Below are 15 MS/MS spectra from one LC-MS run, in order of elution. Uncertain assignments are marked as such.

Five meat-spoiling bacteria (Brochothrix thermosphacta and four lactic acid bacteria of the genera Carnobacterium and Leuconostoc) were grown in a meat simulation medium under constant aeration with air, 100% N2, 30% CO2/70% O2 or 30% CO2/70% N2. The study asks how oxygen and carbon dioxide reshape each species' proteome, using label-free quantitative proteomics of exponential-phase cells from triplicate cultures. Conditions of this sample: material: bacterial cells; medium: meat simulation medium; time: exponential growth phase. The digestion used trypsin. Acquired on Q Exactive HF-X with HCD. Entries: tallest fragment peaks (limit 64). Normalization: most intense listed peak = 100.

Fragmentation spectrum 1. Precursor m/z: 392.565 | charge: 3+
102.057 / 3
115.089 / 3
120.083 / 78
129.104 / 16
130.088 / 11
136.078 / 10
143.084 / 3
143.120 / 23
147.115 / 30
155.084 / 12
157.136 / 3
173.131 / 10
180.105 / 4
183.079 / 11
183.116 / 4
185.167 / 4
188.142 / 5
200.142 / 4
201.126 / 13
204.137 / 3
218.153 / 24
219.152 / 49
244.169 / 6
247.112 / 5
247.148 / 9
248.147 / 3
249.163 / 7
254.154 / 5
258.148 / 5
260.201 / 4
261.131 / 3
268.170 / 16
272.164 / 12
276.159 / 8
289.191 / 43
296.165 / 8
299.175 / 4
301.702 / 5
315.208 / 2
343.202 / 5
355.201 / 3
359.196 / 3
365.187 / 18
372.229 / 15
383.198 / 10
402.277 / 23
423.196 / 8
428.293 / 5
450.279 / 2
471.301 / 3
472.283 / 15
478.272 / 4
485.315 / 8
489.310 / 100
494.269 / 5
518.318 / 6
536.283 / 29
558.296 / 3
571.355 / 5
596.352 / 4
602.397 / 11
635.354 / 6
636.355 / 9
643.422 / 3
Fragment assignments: no assignments
Ranked matches: unassigned
Precursor neutral mass: 1174.673 Da

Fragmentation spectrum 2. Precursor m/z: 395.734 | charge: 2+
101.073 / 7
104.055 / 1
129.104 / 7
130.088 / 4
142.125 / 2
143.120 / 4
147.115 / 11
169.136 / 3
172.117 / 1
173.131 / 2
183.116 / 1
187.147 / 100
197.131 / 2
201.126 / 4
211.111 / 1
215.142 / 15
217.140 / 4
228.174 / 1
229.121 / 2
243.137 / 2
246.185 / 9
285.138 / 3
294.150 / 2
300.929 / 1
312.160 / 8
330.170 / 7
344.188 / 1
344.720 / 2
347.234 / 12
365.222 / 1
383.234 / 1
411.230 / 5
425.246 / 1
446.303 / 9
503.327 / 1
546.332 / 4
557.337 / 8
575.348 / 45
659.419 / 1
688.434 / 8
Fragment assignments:
y1 +K: 147.115
y6: 546.332
y7 +I: 659.419
y1-NH3: 130.088
y4-NH3^2: 201.126
a2: 217.140
M immonium: 104.055
Ranked matches:
  MIGATGLK | 0.60
  other | 0.40
Precursor neutral mass: 789.453 Da

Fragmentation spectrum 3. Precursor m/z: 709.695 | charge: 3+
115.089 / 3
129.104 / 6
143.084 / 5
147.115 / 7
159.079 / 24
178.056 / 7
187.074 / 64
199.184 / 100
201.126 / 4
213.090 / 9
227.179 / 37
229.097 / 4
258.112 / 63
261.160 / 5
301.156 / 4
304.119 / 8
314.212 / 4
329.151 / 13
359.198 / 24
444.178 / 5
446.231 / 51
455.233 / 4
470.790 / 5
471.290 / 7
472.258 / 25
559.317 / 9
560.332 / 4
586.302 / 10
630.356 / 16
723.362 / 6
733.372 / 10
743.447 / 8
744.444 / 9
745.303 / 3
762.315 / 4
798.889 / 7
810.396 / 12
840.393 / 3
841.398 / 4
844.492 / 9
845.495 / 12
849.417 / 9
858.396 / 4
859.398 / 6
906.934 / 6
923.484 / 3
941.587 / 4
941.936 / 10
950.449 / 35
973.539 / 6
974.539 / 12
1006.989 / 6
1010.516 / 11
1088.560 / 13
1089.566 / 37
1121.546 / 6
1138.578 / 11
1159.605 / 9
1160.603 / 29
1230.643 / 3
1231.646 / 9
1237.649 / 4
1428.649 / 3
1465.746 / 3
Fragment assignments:
y1 +K: 147.115
y2 +N: 261.160
y4 +PN: 472.258
y5 +N: 586.302
y6 +H: 723.362
y7 +S: 810.396
y8 +L: 923.484
y9 +S: 1010.516
y10 +Q: 1138.578
y11 +V: 1237.649
y13 +NN: 1465.746
y13^2: 733.372
y14^2 +M: 798.889
y15^2 +T: 849.417
y16^2 +D: 906.934
y17^2 +S: 950.449
y18^2 +L: 1006.989
b2 +LL: 227.179
b3 +S: 314.212
y1-H2O: 129.104
y4-NH3: 455.233
y10-NH3: 1121.546
y17-NH3^2: 941.936
a2: 199.184
SDT internal: 304.119
Ranked matches:
  LLSDTMNNVQSLSHNPNNK selected as M+1 | 0.99
Formula: C87H144N28O32S | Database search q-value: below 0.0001 | Precursor neutral mass: 2126.063 Da (M+1 peak)

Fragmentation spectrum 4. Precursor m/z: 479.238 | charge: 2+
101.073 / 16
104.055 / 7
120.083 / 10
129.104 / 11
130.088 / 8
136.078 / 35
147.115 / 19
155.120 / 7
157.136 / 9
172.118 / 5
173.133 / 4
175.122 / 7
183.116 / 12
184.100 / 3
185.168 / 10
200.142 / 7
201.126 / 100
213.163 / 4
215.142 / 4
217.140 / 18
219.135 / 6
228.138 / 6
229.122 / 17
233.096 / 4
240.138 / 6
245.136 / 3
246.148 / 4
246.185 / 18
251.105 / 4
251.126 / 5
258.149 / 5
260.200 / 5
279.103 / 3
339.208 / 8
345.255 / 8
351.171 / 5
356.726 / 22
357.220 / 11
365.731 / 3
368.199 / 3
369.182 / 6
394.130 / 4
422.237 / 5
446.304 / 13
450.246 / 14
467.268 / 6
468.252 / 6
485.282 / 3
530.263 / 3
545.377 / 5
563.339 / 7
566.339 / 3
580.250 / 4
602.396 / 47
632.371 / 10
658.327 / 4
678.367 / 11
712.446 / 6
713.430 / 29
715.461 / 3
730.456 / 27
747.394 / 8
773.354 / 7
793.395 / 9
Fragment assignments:
y1 +R: 175.122
y4 +LFQ: 563.339
y5 +D: 678.367
y6 +D: 793.395
b2 +YD: 279.103
b3 +D: 394.130
a2: 251.105
Q immonium: 101.073
F immonium: 120.083
Y immonium: 136.078
Ranked matches:
  YDDLFQR selected as M+1 | 0.85
  other | 0.15
Formula: C43H61N11O14 | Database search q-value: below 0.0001 | Precursor neutral mass: 956.461 Da (M+1 peak)

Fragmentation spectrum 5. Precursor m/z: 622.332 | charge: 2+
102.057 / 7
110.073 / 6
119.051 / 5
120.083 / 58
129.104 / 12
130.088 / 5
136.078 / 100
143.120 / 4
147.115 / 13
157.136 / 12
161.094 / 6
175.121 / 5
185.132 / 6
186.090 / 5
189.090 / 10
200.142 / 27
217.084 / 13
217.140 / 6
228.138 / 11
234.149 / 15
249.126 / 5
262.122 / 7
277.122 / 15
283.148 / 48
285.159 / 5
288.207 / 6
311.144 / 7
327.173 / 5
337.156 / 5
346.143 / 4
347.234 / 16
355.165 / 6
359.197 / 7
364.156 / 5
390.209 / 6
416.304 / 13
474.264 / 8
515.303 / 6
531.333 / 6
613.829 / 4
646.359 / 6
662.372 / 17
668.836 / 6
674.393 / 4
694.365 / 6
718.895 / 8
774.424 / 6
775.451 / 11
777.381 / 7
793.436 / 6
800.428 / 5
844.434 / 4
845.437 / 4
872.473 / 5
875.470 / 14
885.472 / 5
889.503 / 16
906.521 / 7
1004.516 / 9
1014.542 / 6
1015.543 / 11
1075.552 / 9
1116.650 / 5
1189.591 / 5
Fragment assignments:
y1 +K: 147.115
y3 +PD: 359.197
y4 +R: 515.303
y5 +F: 662.372
y6 +L: 775.451
y7 +N: 889.503
b4: 355.165
b8: 885.472
y1-H2O: 129.104
y1-NH3: 130.088
y7-NH3: 872.473
b4-H2O: 337.156
a4: 327.173
F immonium: 120.083
Ranked matches:
  D(-18.01)GSINLFRPDK | 0.55
  DGS(-18.01)INLFRPDK | 0.35
  other | 0.10
The fragments leave the site open.
Precursor neutral mass: 1242.649 Da

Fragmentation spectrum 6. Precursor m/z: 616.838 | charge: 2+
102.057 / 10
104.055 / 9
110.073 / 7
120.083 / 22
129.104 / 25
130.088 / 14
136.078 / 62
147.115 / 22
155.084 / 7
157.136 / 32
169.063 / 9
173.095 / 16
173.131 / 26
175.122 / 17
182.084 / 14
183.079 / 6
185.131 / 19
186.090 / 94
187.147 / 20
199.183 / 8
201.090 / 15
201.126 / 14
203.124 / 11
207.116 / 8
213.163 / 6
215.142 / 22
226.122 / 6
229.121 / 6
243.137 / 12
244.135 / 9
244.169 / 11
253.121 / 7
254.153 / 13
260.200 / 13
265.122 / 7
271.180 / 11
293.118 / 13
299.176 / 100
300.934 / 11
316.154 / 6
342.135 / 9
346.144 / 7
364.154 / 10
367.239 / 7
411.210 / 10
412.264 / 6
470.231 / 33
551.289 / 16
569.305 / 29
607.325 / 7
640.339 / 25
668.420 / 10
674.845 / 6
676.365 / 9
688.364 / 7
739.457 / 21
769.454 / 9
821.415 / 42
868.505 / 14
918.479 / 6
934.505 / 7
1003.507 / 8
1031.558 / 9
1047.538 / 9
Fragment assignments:
y1 +Y: 182.084
y2 +A: 253.121
y7: 821.415
y7^2: 411.210
y8 +L: 934.505
b2 +AN: 186.090
b3 +L: 299.176
b4 +L: 412.264
b2-NH3: 169.063
a3: 271.180
PED internal: 342.135
PEDK internal: 470.231
PEDKV internal: 569.305
PEDKVA internal: 640.339
E immonium: 102.057
Y immonium: 136.078
Ranked matches:
  ANLLPEDKVAY | 0.99
Formula: C56H89N13O18 | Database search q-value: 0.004 | Precursor neutral mass: 1231.661 Da

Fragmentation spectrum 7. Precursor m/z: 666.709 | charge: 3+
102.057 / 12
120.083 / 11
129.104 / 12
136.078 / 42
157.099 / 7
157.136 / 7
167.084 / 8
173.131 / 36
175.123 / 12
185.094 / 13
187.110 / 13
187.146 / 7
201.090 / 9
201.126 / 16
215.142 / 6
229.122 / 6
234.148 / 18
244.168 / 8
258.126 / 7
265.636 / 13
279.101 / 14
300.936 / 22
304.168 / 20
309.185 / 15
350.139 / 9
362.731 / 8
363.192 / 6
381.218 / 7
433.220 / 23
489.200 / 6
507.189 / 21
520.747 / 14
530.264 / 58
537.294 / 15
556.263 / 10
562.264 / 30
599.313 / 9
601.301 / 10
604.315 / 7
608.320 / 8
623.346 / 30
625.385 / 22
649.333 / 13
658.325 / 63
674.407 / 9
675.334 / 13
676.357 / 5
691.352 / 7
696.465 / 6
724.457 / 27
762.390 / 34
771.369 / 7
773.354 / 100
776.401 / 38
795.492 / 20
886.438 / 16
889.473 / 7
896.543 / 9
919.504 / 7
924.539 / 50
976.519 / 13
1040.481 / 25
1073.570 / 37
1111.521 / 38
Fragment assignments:
y1 +R: 175.123
y4 +SGN: 433.220
y5 +E: 562.264
y7 +TI: 776.401
y8 +I: 889.473
y9 +S: 976.519
y10 +P: 1073.570
y10^2: 537.294
b6: 625.385
b7 +V: 724.457
b7^2: 362.731
b8 +A: 795.492
b9 +E: 924.539
y6-NH3: 658.325
a9: 896.543
E immonium: 102.057
Ranked matches:
  RINALGVAEPSITIESGNR selected as M+1 | 0.99
Formula: C84H145N27O29 | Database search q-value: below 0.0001 | Precursor neutral mass: 1997.105 Da (M+1 peak)

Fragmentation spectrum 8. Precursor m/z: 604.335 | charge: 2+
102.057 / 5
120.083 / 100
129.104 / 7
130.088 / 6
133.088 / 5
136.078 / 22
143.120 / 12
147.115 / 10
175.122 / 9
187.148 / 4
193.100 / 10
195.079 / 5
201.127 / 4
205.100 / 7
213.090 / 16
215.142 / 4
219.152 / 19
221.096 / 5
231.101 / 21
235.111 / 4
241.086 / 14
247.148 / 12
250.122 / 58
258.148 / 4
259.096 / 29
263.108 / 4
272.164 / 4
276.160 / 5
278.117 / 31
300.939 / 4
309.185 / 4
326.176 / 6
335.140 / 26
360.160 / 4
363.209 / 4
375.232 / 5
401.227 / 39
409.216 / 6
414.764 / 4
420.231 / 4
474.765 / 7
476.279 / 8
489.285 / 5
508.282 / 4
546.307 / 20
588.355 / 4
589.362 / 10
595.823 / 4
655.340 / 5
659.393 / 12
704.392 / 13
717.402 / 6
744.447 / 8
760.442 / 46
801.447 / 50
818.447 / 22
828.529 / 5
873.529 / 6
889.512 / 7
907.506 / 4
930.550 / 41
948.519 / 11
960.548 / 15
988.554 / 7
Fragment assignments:
y1 +R: 175.122
y4 +NSL: 489.285
y5 +G: 546.307
y6 +L: 659.393
y7 +T: 760.442
y8 +I: 873.529
y9 +G: 930.550
b2 +(+57.02)-GY: 278.117
b3 +G: 335.140
a2: 250.122
precursor-NH3^2: 595.823
GIT internal: 272.164
Y immonium: 136.078
Ranked matches:
  (+57.02)-GYGITLGNSLR | 0.65
  other | 0.35
Precursor neutral mass: 1206.655 Da

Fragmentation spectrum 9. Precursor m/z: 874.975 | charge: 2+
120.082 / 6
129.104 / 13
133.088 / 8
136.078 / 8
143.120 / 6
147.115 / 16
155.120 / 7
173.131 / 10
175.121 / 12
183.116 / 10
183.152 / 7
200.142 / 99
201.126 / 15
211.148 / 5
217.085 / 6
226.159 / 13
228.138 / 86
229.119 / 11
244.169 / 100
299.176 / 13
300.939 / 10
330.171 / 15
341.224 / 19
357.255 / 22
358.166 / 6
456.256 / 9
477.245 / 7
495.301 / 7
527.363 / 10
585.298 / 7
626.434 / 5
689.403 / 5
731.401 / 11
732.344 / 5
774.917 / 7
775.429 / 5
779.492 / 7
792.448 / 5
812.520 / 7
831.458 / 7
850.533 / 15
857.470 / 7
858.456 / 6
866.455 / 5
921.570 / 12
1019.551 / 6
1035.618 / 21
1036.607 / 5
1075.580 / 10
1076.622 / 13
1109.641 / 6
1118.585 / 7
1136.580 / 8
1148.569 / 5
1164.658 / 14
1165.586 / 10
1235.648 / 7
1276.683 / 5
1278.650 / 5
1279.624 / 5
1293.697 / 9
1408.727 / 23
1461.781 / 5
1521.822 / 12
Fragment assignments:
y1 +K: 147.115
y2 +P: 244.169
y3 +I: 357.255
y5 +GI: 527.363
y6 +V: 626.434
y7 +H(+15.99): 779.492
y8 +A: 850.533
y9 +A: 921.570
y10 +N: 1035.618
y11 +E: 1164.658
y12 +E: 1293.697
y13 +D: 1408.727
y14 +L: 1521.822
b2 +NI: 228.138
b3 +L: 341.224
b4 +D: 456.256
b5 +E: 585.298
y1-H2O: 129.104
y2-H2O: 226.159
y12-NH3: 1276.683
a2: 200.142
precursor-NH3^2: 866.455
IP-CO internal: 183.152
IP internal: 211.148
LDE internal: 358.166
Ranked matches:
  NILDEENAAH(+15.99)VGIIPK | 0.90
Formula: C76H125N21O26 | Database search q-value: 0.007 | Precursor neutral mass: 1747.935 Da

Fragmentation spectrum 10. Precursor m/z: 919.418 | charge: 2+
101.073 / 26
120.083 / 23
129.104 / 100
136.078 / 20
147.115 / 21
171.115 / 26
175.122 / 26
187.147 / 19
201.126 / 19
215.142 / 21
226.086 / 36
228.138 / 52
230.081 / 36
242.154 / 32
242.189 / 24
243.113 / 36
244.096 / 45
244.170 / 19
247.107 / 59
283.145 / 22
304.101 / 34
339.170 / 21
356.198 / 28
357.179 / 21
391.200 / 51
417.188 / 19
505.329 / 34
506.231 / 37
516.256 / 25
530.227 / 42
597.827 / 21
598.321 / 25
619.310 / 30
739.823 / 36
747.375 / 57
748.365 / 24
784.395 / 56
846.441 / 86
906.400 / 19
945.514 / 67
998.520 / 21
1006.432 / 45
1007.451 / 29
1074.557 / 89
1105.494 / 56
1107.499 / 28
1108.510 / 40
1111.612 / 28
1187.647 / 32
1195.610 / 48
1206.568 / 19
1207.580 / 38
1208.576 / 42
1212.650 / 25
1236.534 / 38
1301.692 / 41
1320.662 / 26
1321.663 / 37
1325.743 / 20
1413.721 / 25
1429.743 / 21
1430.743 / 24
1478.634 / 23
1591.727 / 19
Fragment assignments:
y2 +NN: 247.107
b4: 530.227
b8: 1006.432
b9 +V: 1105.494
b10 +M: 1236.534
b12 +NQ: 1478.634
b12^2: 739.823
b13 +I: 1591.727
y2-NH3: 230.081
Q immonium: 101.073
F immonium: 120.083
Ranked matches:
  REEN(+0.98)FAEEVMNQINN | 0.80
  other | 0.20
Precursor neutral mass: 1836.821 Da

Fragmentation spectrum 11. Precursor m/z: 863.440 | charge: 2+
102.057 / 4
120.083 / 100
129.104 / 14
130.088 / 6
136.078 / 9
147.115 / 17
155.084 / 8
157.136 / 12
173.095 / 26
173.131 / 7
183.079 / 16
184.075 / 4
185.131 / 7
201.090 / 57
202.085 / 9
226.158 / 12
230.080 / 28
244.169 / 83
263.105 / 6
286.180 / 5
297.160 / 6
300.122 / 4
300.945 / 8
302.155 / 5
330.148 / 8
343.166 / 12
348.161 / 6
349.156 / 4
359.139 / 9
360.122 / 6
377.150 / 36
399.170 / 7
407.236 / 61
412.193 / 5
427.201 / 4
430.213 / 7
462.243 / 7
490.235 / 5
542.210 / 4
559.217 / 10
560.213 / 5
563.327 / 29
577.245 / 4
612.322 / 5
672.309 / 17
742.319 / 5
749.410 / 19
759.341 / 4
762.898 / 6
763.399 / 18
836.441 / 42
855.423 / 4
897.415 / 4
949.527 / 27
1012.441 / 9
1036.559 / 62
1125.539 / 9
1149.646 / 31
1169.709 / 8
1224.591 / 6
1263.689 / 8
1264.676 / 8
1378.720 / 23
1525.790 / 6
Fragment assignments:
y1 +K: 147.115
y2 +P: 244.169
y3 +Y: 407.236
y5 +GV: 563.327
y6 +W: 749.410
y7 +S: 836.441
y8 +L: 949.527
y9 +S: 1036.559
y10 +L: 1149.646
y11 +N: 1263.689
y12 +N(+0.98): 1378.720
y13 +F: 1525.790
y13^2: 763.399
b2 +EA: 201.090
b3 +F: 348.161
y1-H2O: 129.104
y1-NH3: 130.088
y2-H2O: 226.158
b2-H2O: 183.079
b3-H2O: 330.148
b5-H2O: 559.217
b6-H2O: 672.309
b7-H2O: 759.341
a1: 102.057
a2: 173.095
N(+0.98)N-CO internal: 202.085
N(+0.98)N internal: 230.080
FN(+0.98) internal: 263.105
N(+0.98)NL internal: 343.166
FN(+0.98)N internal: 377.150
SWGV internal: 430.213
FN(+0.98)NL internal: 490.235
F immonium: 120.083
Y immonium: 136.078
Ranked matches:
  EAFN(+0.98)NLSLSWGVYPK | 0.55
  EAFNN(+0.98)LSLSWGVYPK | 0.40
The fragments leave the site open.
Precursor neutral mass: 1724.865 Da

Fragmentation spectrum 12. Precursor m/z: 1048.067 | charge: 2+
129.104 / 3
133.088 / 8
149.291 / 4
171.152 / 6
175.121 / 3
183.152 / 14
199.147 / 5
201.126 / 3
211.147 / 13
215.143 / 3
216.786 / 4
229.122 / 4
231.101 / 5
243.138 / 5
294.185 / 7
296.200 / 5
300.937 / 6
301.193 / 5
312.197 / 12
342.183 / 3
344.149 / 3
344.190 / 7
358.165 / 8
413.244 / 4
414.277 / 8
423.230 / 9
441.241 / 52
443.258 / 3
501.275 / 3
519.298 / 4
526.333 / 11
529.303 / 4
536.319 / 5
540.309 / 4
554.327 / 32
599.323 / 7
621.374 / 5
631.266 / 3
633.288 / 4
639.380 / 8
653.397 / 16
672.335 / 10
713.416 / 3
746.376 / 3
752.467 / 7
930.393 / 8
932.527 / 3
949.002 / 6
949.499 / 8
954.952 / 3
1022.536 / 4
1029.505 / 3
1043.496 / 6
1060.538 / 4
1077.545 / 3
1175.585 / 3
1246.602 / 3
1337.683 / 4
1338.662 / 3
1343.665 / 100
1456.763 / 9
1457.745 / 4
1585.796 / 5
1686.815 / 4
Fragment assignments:
y3 +GPK: 301.193
y4 +I: 414.277
y5 +D: 529.303
y7 +AL: 713.416
y9 +W(+31.99)E: 1060.538
y10 +D: 1175.585
y11 +A: 1246.602
y12 +P: 1343.665
y12^2: 672.335
y13 +I: 1456.763
y14 +E: 1585.796
y15 +T: 1686.815
y17^2 +PI: 949.002
b2 +VV: 199.147
b3 +P: 296.200
b6 +ITE: 639.380
b7 +I: 752.467
y1-H2O: 129.104
b6-H2O: 621.374
a2: 171.152
PIT-H2O internal: 294.185
PIT internal: 312.197
ALDI internal: 413.244
PITE internal: 441.241
PITEI internal: 554.327
y17^2+i: 949.499
Ranked matches:
  VVPITEIPADW(+31.99)EALDIGPK | 0.85
  other | 0.15
Formula: C96H151N21O31 | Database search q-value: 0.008 | Precursor neutral mass: 2094.119 Da

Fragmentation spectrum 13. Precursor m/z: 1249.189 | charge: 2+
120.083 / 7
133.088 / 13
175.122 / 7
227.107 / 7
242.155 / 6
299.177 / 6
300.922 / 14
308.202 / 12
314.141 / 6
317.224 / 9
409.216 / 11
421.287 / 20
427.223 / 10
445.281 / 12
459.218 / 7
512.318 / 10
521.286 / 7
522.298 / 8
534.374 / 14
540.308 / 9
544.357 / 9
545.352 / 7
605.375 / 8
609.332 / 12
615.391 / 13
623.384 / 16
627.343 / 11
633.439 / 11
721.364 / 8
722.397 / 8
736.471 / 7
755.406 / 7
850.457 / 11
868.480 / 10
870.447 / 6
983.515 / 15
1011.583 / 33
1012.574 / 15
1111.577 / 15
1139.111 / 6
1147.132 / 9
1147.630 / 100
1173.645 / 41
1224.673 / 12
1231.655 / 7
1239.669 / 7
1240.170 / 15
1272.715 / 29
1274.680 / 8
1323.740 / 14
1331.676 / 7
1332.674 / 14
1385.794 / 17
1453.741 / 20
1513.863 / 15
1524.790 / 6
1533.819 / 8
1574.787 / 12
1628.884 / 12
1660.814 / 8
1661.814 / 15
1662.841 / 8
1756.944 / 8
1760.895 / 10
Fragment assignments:
y5: 521.286
y7 +AE: 721.364
y13: 1331.676
y17: 1660.814
y23^2: 1147.132
b6: 623.384
b7 +I: 736.471
b6-H2O: 605.375
precursor-NH3^2: 1239.669
y23^2+i: 1147.630
precursor-NH3^2+i: 1240.170
y13+i: 1332.674
y17+i: 1661.814
Ranked matches:
  TTPPLIIVSGGQGPDELVAEATAMK selected as M+2 | 0.60
  other | 0.40
Precursor neutral mass: 2496.363 Da (M+2 peak)

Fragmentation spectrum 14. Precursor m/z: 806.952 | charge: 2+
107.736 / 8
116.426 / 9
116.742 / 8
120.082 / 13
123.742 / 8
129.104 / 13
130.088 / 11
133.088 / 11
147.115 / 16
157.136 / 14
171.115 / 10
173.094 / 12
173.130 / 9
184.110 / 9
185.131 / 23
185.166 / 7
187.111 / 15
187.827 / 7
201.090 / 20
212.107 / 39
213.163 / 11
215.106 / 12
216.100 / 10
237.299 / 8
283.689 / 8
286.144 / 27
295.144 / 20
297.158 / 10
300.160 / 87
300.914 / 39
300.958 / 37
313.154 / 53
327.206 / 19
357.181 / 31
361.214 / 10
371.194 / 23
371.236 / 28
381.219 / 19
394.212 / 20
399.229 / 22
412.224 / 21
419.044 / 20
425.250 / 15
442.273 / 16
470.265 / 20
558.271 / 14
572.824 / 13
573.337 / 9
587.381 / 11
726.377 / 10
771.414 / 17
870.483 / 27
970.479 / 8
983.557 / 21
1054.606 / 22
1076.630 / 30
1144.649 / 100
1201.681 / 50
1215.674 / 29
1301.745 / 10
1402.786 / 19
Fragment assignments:
y1 +K: 147.115
y3 +SF: 381.219
y6 +NYI: 771.414
y7 +V: 870.483
y9 +AL: 1054.606
y10 +F: 1201.681
b2 +PN: 212.107
b3 +T: 313.154
b4 +V: 412.224
y1-H2O: 129.104
y1-NH3: 130.088
b3-H2O: 295.144
b4-H2O: 394.212
a2: 184.110
LVN internal: 327.206
F immonium: 120.082
Ranked matches:
  PNTVFALVNYISFK | 0.99
Formula: C78H117N17O20 | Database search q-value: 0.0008 | Precursor neutral mass: 1611.889 Da

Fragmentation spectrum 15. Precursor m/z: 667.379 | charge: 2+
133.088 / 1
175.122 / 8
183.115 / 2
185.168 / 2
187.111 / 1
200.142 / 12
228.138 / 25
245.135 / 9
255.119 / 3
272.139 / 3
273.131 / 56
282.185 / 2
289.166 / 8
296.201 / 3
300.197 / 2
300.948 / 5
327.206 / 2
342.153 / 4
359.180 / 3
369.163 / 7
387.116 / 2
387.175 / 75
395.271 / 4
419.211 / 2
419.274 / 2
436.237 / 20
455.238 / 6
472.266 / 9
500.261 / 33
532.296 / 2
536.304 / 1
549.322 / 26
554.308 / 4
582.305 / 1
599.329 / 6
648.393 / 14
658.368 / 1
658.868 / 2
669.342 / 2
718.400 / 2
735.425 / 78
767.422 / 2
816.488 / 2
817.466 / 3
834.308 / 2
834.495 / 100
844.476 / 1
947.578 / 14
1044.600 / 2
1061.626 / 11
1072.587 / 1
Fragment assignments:
y1 +R: 175.122
y2 +N: 289.166
y3 +F: 436.237
y4 +L: 549.322
y5 +V: 648.393
y6 +S: 735.425
y7 +V: 834.495
y8 +I: 947.578
y9 +N: 1061.626
b2 +(+27.99)-MI: 273.131
b3 +N: 387.175
b4 +I: 500.261
b5 +V: 599.329
y2-NH3: 272.139
y3-NH3: 419.211
y4-NH3: 532.296
y6-NH3: 718.400
y7-H2O: 816.488
y7-NH3: 817.466
y9-NH3: 1044.600
b2-H2O: 255.119
b3-H2O: 369.163
b5-NH3: 582.305
b6-NH3: 669.342
b7-H2O: 767.422
a2: 245.135
a3: 359.180
a4: 472.266
precursor-H2O^2: 658.368
precursor-NH3^2: 658.868
VS internal: 187.111
IN-CO internal: 200.142
IN internal: 228.138
IVS-H2O internal: 282.185
IVS internal: 300.197
NIV internal: 327.206
Ranked matches:
  (+27.99)-MINIVSVLFNR | 0.80
  other | 0.20
Precursor neutral mass: 1332.743 Da